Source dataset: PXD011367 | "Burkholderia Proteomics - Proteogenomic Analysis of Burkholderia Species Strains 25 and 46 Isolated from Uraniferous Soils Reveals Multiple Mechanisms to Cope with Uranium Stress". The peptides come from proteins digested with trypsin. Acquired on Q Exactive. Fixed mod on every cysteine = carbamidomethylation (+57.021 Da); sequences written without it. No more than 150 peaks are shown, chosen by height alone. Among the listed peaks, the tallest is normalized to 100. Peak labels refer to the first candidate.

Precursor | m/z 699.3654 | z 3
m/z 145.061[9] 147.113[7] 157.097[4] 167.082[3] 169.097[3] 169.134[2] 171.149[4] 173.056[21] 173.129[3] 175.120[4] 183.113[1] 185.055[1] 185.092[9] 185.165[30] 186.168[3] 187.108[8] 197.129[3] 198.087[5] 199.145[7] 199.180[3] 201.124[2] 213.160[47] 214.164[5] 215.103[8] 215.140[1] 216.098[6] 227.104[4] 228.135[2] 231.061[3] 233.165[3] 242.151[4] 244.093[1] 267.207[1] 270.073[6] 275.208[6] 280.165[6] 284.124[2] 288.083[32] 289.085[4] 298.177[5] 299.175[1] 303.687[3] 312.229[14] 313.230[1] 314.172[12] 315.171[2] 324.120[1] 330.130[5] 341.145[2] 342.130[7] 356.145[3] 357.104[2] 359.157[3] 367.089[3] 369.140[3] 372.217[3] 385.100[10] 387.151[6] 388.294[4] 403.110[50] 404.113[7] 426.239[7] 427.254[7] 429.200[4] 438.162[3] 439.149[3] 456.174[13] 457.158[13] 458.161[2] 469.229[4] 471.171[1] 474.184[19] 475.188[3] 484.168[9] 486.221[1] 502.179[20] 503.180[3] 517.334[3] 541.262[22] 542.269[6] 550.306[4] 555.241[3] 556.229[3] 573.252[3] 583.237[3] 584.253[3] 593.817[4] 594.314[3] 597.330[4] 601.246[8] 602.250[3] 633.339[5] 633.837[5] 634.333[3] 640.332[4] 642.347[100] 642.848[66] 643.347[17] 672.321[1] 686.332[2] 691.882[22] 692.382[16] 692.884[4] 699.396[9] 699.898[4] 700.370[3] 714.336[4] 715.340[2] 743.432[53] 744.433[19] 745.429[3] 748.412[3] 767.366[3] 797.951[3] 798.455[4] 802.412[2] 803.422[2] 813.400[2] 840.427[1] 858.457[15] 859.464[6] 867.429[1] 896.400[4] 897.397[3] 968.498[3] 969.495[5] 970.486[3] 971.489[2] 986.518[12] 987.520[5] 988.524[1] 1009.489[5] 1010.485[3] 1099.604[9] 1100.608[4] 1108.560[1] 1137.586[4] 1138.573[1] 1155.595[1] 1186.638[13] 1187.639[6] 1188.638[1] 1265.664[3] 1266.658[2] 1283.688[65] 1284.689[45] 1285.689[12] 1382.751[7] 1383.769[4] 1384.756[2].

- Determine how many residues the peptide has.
  It has 19 residues.

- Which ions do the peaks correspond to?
  145.061,a2
147.113,y1
157.097,int PS-CO
167.082,int PS-H2O
169.134,int VP-CO
171.149,int VV-CO
173.056,b2
173.129,int SL-CO
183.113,int SL-H2O
185.092,int PS
185.165,int VI-CO
186.168,int VI-CO isotope
187.108,int DV-CO
197.129,int VP
199.145,int VV
201.124,int SL
213.160,int VI
214.164,int VI isotope
215.103,int DV
216.098,int QD-CO
227.104,int PE
231.061,int DD
242.151,int LQ
244.093,int QD
270.073,b3-H2O
275.208,y2
280.165,int PSL-H2O
288.083,b3
289.085,b3 isotope
298.177,int PSL
312.229,int VVI
313.230,int VVI isotope
314.172,int DVV
324.120,int DPE-H2O
330.130,int DDV
341.145,int QDP
342.130,int DPE
356.145,int PEE
372.217,y6++
385.100,b4-H2O
387.151,int GDDV
388.294,y3
403.110,b4
404.113,b4 isotope
426.239,int PSLQ
427.254,int DVVI
429.200,int DDVV
469.229,int PEEL
471.171,int DPEE
474.184,a5
475.188,a5 isotope
484.168,b5-H2O
502.179,b5
503.180,b5 isotope
517.334,y4
541.262,int PSLQD
542.269,int PSLQD isotope
550.306,y9++
573.252,a6
583.237,b6-H2O
593.817,y10++
594.314,y10++ isotope
601.246,b6
602.250,b6 isotope
633.339,y11-H2O++
633.837,y11-NH3++
634.333,y11-NH3++ isotope
642.347,y11++
642.848,y11++ isotope
643.347,y11++ 2nd isotope
686.332,a7
691.882,y12++
692.382,y12++ isotope
692.884,y12++ 2nd isotope
714.336,b7
715.340,b7 isotope
743.432,y6
744.433,y6 isotope
797.951,y14++
798.455,y14++ isotope
813.400,b8
858.457,y7
859.464,y7 isotope
968.498,y8-H2O
969.495,y8-NH3
986.518,y8
987.520,y8 isotope
988.524,y8 2nd isotope
1099.604,y9
1100.608,y9 isotope
1186.638,y10
1187.639,y10 isotope
1188.638,y10 2nd isotope
1265.664,y11-H2O
1266.658,y11-H2O isotope
1283.688,y11
1284.689,y11 isotope
1285.689,y11 2nd isotope
1382.751,y12

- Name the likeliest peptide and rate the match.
  DGDDVVIVPSLQDPEELKK
ID confidence: 99%